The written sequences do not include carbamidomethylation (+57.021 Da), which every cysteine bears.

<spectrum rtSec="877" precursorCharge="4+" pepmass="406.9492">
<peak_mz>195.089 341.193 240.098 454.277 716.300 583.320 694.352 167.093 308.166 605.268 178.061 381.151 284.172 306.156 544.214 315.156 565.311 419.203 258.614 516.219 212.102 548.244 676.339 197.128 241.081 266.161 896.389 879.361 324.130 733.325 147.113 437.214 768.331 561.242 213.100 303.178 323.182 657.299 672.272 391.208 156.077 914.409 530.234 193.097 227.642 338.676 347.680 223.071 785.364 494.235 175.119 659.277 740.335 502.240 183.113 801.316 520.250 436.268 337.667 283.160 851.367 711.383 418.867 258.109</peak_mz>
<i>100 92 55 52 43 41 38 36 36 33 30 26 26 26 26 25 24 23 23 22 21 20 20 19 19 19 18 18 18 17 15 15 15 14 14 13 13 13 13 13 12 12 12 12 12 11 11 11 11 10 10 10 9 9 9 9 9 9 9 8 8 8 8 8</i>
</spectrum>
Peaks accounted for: [(147.113, "y1"), (284.172, "y2"), (341.193, "y3"), (454.277, "y4"), (227.642, "y4 2+"), (583.320, "y5"), (711.383, "y6"), (418.867, "y11 3+"), (258.109, "b2"), (914.409, "b8"), (266.161, "y2-H2O"), (323.182, "y3-H2O"), (436.268, "y4-H2O"), (565.311, "y5-H2O"), (283.160, "y5-H2O 2+"), (694.352, "y6-NH3"), (347.680, "y6-NH3 2+"), (240.098, "b2-H2O"), (241.081, "b2-NH3"), (548.244, "b5-NH3"), (733.325, "b7-H2O"), (896.389, "b8-H2O"), (324.130, "int(GHE)"), (381.151, "int(GHEG)"), (437.214, "int(LGHE)")]
Likeliest peptide: EQLGHEGYQEIGHK - 99%
Formula: C70H105N21O24; Monoisotopic mass: 1623.7641 Da; Mass error: +2.2 ppm; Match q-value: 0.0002; Protein match: Em-like protein GEA1 (EM1, Q07187); Residues: 50-63; Protein's organism: Arabidopsis thaliana; Measured neutral mass: 1623.768 Da; Residues whose order the peaks leave open: E1-Q2, G4-Y8

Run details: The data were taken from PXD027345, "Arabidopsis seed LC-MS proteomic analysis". This sample is of Arabidopsis thaliana origin. The study follows total protein levels in Arabidopsis seeds at five physiological stages of germination: dry seed and 6, 26, 48 and 72 hours after imbibition, each in three biological replicates. The proteome was compared with total and polysome-associated mRNA from the same extracts to test whether changes in polysome association precede changes in protein abundance. Recorded for this sample: strain: Columbia-0; material: germinating seeds; genotype: wild type; extract: total protein, chloroform/methanol precipitation, tryptic digest. Digested with trypsin. The mass spectrometer used was Q Exactive HF, with HCD as the fragmentation method.